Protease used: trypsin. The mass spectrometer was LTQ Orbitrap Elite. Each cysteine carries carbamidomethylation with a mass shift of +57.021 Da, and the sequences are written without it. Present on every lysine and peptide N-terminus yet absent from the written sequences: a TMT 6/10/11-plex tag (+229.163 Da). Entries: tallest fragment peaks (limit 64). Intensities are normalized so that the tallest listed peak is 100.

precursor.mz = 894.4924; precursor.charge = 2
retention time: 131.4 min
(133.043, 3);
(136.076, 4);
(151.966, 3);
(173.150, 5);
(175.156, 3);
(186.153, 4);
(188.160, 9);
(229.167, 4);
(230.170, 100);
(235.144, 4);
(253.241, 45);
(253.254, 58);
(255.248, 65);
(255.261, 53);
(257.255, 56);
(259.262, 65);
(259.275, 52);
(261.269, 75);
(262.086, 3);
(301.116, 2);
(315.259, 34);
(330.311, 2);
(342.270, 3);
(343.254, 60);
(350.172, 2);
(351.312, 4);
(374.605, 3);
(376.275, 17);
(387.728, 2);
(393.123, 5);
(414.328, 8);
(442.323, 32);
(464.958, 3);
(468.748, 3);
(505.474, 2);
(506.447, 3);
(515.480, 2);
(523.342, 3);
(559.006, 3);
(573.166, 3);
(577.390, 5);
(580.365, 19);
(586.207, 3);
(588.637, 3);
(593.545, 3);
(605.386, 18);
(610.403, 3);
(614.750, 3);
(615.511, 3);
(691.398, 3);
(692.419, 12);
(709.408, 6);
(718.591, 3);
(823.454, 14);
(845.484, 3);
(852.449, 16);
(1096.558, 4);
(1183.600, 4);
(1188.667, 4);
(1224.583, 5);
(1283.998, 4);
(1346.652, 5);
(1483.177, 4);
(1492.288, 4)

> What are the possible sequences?
LVYSCINEGFK
Chance of being right: 99%

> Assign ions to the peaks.
133.043 immonium C(cam); 136.076 immonium Y; 230.170 cleaved tag; 301.116 internal-NEG; 315.259 a1; 343.254 b1; 350.172 internal-VYS; 376.275 y1; 414.328 a2; 442.323 b2; 523.342 y2; 577.390 a3; 580.365 y3; 605.386 b3; 691.398 y4-H2O; 692.419 b4; 709.408 y4; 823.454 y5; 852.449 b5; 1096.558 y7; 1183.600 y8; 1346.652 y9

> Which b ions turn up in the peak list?
b1, b2, b3, b4 and b5.

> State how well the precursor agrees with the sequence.
The computed m/z is 894.4919; the error is therefore +0.5 ppm.

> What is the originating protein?
Peroxisomal bifunctional enzyme (MGAL_10B016883, A0A8B6C3S0), residues 621 to 631.

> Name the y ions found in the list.
y1, y2, y3, y4, y5, y7, y8 and y9.